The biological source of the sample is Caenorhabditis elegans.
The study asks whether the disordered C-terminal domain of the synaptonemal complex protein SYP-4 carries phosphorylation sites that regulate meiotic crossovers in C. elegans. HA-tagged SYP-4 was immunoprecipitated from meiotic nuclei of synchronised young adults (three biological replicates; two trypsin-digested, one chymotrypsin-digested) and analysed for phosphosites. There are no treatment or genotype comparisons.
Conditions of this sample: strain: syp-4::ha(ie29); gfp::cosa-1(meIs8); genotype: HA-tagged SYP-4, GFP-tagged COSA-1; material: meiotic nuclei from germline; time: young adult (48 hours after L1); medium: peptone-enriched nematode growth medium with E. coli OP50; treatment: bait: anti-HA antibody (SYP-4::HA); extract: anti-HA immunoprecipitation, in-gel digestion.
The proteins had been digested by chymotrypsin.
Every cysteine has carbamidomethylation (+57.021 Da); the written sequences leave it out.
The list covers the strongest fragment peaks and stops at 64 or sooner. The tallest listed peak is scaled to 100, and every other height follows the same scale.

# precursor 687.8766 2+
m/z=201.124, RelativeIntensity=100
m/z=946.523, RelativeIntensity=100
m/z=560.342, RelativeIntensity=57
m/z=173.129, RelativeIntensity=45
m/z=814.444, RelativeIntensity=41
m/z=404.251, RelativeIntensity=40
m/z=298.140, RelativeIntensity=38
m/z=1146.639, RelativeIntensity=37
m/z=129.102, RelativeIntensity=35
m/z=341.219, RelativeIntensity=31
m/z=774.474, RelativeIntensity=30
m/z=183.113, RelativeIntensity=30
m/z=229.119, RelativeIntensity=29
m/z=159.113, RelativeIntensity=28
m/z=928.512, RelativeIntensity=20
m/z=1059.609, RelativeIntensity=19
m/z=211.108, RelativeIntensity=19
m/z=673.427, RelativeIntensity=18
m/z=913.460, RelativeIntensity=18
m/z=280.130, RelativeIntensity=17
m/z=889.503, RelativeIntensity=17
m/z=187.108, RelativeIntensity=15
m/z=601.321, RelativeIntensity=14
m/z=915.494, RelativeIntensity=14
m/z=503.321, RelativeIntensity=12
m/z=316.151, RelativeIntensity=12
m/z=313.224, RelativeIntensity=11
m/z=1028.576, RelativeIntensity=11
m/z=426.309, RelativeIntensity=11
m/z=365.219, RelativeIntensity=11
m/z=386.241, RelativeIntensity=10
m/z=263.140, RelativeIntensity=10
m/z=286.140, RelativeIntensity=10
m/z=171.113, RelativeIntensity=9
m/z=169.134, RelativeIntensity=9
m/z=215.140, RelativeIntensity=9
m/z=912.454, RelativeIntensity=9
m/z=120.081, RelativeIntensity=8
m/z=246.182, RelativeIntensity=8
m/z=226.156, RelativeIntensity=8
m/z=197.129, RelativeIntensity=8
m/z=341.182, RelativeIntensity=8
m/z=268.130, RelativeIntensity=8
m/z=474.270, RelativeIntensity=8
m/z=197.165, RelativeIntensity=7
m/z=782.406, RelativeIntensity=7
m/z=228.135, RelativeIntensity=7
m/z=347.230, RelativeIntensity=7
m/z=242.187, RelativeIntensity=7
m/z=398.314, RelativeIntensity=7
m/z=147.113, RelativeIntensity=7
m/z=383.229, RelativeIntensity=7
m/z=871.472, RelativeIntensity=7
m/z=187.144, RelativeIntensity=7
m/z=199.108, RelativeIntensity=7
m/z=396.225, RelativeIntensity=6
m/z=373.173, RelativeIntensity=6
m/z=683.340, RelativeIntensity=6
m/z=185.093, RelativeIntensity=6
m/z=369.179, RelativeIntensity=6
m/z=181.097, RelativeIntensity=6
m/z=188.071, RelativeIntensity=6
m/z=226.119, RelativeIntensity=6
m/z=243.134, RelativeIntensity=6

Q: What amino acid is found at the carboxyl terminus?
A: The residue is lysine (K).

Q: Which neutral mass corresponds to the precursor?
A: With 1.00728 as the proton mass, (m/z − 1.00728) × 2 = 1373.739 Da.

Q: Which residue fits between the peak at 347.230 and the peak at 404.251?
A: The gap comes to 57.021. The residue that fits is glycine (G), residue mass 57.021.

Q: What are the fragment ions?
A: 147.11 (y1), 246.18 (y2), 347.23 (y3), 404.25 (y4), 503.32 (y5), 560.34 (y6), 673.43 (y7), 774.47 (y8), 889.50 (y9), 946.52 (y10), 1059.61 (y11), 1146.64 (y12), 229.12 (b2), 316.15 (b3), 129.10 (y1-H2O), 386.24 (y4-H2O), 928.51 (y10-H2O), 211.11 (b2-H2O), 298.14 (b3-H2O), 201.12 (a2), 159.11 (internal VS-CO), 171.11 (internal LG), 187.11 (internal VS), 187.14 (internal TI-CO), 197.13 (internal TI-H2O), 215.14 (internal TI), 286.14 (internal LGD), 373.17 (internal SLGD)

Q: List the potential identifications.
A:
1. EVSLGDTIGVGTVK (confidence 99%)

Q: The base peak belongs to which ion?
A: m/z 201.124 is assigned as a2, that is, the first 2 residues (EV), charge 1+, minus CO.